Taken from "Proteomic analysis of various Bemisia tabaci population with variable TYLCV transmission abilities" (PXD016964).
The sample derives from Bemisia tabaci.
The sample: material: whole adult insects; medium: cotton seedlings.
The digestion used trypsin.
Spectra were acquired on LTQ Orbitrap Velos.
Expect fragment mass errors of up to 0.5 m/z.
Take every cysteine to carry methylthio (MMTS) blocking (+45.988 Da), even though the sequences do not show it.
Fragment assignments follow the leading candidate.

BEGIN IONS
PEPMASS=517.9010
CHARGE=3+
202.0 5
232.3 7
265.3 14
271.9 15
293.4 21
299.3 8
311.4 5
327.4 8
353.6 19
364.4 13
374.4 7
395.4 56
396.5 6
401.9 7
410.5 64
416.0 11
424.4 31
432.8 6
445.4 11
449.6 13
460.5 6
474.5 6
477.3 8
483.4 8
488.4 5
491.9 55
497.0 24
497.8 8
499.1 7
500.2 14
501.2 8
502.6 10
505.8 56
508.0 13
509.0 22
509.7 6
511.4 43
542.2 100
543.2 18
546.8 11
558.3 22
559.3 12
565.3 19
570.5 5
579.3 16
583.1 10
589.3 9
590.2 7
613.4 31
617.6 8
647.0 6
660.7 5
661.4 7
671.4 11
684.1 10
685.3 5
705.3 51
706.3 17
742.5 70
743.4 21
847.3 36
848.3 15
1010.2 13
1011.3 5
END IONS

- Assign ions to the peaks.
  232.3 (y2 +GR), 395.4 (y3 +Y), 542.2 (y4 +F), 271.9 (y4^2+), 705.3 (y5 +Y), 353.6 (y5^2+), 491.9 (y7^2+ +DY), 613.4 (y9^2+ +KN), 684.1 (b5), 847.3 (b6 +Y), 424.4 (b6^2+), 1010.2 (b7 +Y), 505.8 (b7^2+), 579.3 (b8^2+ +F), 660.7 (b9^2+ +Y), 396.5 (y3 isotope), 543.2 (y4 isotope), 685.3 (b5 isotope), 706.3 (y5 isotope), 848.3 (b6 isotope), 1011.3 (b7 isotope)

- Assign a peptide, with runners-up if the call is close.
  YYKNDYYFYGR
Estimated confidence: almost certain
Could also be: n/a

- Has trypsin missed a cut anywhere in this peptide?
  The missed-cleavage count is 1, with no cut after K3.

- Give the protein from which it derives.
  NADH dehydrogenase [ubiquinone] 1 alpha subcomplex subunit 12 (BEMITA_LOCUS13221, A0A9P0AN83), residues 50 to 60.

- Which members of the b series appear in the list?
  b5, b6, b7, b8 and b9.